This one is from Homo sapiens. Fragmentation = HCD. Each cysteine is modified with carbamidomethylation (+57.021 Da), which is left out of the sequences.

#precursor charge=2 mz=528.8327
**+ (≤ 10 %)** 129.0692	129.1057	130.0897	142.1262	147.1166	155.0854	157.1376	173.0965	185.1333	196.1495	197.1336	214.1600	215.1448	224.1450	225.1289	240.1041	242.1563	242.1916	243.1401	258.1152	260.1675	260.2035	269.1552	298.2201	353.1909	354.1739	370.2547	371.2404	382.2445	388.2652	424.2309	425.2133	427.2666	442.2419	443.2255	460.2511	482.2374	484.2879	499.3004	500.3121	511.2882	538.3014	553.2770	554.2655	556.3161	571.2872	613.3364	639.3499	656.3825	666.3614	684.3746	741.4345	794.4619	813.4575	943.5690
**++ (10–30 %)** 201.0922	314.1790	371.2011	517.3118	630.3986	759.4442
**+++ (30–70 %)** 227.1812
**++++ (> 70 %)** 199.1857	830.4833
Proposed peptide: LLAELEKIK
Estimated confidence: medium
Observed mass: 1055.651 Da
Fragment assignments:
ion	m/z
y4-NH3	500.3121
y7-NH3	813.4575
y7	830.4833
y8	943.5690